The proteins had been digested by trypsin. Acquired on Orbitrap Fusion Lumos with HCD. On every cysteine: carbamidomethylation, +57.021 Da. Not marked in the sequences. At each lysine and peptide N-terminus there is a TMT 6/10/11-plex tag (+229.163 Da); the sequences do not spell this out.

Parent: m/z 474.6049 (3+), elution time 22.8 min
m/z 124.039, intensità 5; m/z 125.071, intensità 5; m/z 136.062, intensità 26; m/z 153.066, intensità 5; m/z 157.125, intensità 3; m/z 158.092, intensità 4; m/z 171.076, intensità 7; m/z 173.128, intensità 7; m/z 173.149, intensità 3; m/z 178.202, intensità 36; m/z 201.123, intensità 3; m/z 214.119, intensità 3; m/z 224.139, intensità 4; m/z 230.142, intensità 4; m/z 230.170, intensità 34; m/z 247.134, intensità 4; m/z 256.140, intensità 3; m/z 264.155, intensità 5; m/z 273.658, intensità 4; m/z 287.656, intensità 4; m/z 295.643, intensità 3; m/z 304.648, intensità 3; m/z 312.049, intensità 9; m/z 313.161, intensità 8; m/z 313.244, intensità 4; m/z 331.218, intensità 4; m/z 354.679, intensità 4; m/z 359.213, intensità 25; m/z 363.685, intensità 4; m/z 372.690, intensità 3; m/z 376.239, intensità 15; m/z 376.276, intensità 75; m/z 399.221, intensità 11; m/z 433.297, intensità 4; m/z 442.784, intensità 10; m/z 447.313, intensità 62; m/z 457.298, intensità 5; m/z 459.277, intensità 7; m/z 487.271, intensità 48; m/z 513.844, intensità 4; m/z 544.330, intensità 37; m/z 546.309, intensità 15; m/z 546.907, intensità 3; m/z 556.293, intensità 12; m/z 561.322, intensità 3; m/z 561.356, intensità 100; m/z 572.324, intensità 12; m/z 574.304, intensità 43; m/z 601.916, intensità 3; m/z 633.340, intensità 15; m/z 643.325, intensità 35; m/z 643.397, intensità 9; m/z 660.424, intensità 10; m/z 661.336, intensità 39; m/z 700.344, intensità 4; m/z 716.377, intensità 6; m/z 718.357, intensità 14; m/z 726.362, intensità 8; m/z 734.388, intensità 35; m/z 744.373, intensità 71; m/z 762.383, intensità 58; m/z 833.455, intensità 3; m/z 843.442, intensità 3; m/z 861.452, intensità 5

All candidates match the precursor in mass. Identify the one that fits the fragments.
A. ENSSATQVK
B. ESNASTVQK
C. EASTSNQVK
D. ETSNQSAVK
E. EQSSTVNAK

(E)

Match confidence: 99%
Assignments: 561.356 -> y3+, 376.276 -> y1+, 744.373 -> b5-H2O+, 447.313 -> y2+, 762.383 -> b5+, 487.271 -> b2+, 574.304 -> b3+, 661.336 -> b4+, 544.330 -> y3-NH3+, 643.325 -> b4-H2O+, 734.388 -> a5+, 230.170 -> tag ion, 359.213 -> b1+, 633.340 -> a4+, 546.309 -> a3+, 556.293 -> b3-H2O+, 660.424 -> y4+, 643.397 -> y4-NH3+, 173.128 -> internal TV-CO, 459.277 -> a2+, 861.452 -> b6+, 331.218 -> a1+, 833.455 -> a6+, 201.123 -> internal TV, 843.442 -> b6-H2O+, 214.119 -> internal VN